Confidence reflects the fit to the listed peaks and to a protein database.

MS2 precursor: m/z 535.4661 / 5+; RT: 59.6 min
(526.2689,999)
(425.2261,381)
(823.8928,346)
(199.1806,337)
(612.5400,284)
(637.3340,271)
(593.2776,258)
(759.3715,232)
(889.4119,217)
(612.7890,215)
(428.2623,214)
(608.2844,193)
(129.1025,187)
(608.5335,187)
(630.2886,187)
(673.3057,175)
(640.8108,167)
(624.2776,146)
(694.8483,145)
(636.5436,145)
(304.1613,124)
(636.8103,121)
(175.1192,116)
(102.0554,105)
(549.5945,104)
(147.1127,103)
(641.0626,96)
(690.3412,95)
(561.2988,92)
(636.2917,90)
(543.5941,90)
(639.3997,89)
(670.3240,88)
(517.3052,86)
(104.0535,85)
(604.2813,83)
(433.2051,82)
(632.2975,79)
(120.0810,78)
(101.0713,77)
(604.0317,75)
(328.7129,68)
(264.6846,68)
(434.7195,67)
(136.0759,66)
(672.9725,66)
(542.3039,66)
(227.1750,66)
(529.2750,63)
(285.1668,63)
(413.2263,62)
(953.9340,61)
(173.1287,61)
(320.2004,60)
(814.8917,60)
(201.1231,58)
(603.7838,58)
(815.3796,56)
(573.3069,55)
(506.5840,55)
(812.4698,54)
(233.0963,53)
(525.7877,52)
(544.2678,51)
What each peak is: y1 +R = 175.1192, y2 +E = 304.1613, y3 +E = 433.2051, y4 +K = 561.2988, y5 +E = 690.3412, y8²⁺ +RWL = 573.3069, y9²⁺ +Q = 637.3340, y9³⁺ = 425.2261, y10²⁺ +D = 694.8483, y11²⁺ +E = 759.3715, y11³⁺ = 506.5840, y12²⁺ +E = 823.8928, y12³⁺ = 549.5945, y13²⁺ +M = 889.4119, y13³⁺ = 593.2776, y14²⁺ +E = 953.9340, y14³⁺ = 636.2917, b2 +LI = 227.1750, b5 +RQQ = 639.3997, b5²⁺ = 320.2004, y4-NH3 = 544.2678, y12-H2O²⁺ = 814.8917, y12-NH3²⁺ = 815.3796, a2 = 199.1806, int. RQ = 285.1668, int. RQQ = 413.2263, immonium Q = 101.0713, immonium E = 102.0554, immonium M = 104.0535
Peptide: LIRQQQEMEEDQRWLEKEER (confidence 99%)
Mods: none
Formula: C112H181N35O39S
Calculated monoisotopic mass: 2672.2977 Da
Precursor error: -1.3 ppm
Protein's organism: Homo sapiens
Residues the ladder does not order: R3-Q5, R13-L15

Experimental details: Sampled organism(s): Homo sapiens. Sample conditions: material: cultured breast cancer cells. The peptides result from digestion with trypsin. Fragmentation | HCD.